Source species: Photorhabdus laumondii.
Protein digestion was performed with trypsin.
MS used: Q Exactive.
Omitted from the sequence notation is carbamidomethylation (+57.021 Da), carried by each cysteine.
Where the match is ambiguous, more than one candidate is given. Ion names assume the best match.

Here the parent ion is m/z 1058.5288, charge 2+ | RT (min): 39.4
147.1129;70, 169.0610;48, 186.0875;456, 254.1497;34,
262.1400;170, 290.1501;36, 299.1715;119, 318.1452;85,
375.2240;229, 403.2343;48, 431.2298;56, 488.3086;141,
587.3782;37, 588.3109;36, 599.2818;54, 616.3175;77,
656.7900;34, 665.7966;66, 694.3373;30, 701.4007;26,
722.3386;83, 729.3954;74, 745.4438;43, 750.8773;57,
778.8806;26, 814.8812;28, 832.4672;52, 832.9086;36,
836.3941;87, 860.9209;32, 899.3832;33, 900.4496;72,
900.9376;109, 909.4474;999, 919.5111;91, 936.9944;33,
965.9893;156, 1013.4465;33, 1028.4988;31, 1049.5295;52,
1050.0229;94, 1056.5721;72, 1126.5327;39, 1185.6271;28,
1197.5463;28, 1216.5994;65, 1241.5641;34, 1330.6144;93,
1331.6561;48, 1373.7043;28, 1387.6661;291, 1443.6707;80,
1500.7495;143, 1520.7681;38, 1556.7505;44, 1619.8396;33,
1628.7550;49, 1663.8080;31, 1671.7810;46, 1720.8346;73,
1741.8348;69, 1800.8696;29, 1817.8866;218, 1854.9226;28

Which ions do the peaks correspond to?
147.1129 y1, 262.1400 y2, 375.2240 y3, 488.3086 y4, 587.3782 y5, 745.4438 y7, 919.5111 y9, 1056.5721 y10, 1216.5994 y11, 1387.6661 y13, 694.3373 y13^2, 1500.7495 y14, 750.8773 y14^2, 1663.8080 y15, 1720.8346 y16, 860.9209 y16^2, 1817.8866 y17, 909.4474 y17^2, 965.9893 y18^2, 186.0875 b2, 299.1715 b3, 729.3954 b7, 1197.5463 b11, 599.2818 b11^2, 1628.7550 b16, 814.8812 b16^2, 1741.8348 b17, 1854.9226 b18, 1800.8696 y17-17, 900.9376 y17-17^2, 169.0610 b2-17, 701.4007 a7, 1049.5295 precursor-18^2, 1050.0229 precursor-17^2, 318.1452 int. PGY, 431.2298 int. LPGY

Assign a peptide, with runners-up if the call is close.
#1 ANLPGYLGNCHSSGTVILDK [confident]